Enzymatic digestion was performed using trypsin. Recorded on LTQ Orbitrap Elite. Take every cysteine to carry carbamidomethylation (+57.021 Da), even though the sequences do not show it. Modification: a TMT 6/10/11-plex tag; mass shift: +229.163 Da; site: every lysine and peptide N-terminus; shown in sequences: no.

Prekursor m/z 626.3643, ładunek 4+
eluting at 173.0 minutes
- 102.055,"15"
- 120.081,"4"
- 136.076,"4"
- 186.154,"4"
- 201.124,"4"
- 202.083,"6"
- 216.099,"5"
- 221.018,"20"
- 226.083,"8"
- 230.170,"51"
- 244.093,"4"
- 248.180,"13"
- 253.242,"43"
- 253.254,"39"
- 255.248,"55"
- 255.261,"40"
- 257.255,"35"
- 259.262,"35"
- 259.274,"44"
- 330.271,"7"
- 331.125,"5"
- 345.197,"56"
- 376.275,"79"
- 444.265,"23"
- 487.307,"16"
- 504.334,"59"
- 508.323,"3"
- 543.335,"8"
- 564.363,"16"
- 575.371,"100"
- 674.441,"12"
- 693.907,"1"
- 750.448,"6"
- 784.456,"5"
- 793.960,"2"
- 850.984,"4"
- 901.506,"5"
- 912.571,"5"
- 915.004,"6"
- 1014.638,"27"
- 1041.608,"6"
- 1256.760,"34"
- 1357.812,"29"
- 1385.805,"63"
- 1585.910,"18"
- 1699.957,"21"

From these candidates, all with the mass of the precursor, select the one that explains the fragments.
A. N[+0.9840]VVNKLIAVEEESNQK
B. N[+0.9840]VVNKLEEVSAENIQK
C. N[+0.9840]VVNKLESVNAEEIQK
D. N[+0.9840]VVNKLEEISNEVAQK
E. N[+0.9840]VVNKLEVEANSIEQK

Pick D, N[+0.9840]VVNKLEEISNEVAQK.

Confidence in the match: very high
Peak annotations: {"102.055": "imm E", "201.124": "int. IS", "202.083": "int. SN", "216.099": "int. NE-CO", "226.083": "int. NE-H2O", "230.170": "intact tag", "244.093": "int. NE", "331.125": "int. SNE", "345.197": "b1", "376.275": "y1", "444.265": "b2", "487.307": "y2-NH3", "504.334": "y2", "543.335": "b3", "564.363": "b6(2+)", "575.371": "y3", "674.441": "y4", "784.456": "b10-H2O(2+)", "915.004": "b12(2+)", "1014.638": "b5", "1256.760": "b7", "1357.812": "a8", "1385.805": "b8", "1585.910": "b10", "1699.957": "b11"}